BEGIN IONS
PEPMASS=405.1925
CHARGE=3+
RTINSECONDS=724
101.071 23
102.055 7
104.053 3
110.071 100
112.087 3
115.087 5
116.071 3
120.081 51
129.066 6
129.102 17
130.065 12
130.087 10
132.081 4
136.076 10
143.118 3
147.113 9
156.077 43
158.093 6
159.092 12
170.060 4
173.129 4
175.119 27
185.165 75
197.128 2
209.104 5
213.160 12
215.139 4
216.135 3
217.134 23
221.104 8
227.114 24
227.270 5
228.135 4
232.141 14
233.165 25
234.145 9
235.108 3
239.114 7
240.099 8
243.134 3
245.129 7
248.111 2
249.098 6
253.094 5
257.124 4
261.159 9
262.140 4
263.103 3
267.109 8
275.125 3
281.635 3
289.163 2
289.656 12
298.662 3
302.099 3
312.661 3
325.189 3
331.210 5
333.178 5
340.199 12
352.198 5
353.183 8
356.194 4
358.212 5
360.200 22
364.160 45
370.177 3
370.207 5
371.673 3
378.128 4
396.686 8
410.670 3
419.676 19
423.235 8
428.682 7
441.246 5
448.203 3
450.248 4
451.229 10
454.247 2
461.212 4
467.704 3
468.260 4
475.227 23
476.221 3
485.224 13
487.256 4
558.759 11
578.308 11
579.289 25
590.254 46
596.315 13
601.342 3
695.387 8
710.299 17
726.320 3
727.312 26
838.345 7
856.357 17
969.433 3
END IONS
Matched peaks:
175.119 → y1
289.163 → y2
360.200 → y3
475.227 → y4
590.254 → y5
727.312 → y6
364.160 → y6++
856.357 → y7
428.682 → y7++
969.433 → y8
485.224 → y8++
558.759 → y9++
245.129 → b2
358.212 → b3
487.256 → b4
312.661 → b5++
370.177 → b6++
158.093 → y1-NH3
838.345 → y7-H2O
419.676 → y7-H2O++
476.221 → y8-H2O++
340.199 → b3-H2O
217.134 → a2
215.139 → internal LE-CO
233.165 → internal FL-CO
239.114 → internal EH-CO
243.134 → internal LE
249.098 → internal EH-H2O
253.094 → internal HD
261.159 → internal FL
267.109 → internal EH
302.099 → internal DDA
102.055 → imm. E
110.071 → imm. H
112.087 → imm. R-NH3
120.081 → imm. F
Putative peptide: PFLEHDDANR 99%
Modified residues: none; Molecular formula: C52H76N16O18; Monoisotopic mass: 1212.5523 Da; Mass error: +2.7 ppm; Matched intensity: 51%; Cleavages seen: 9 of 9; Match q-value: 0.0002; Peptide ends: one end was not made by the enzyme

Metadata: Peptides were generated by digestion with trypsin. Fragmentation technique: HCD.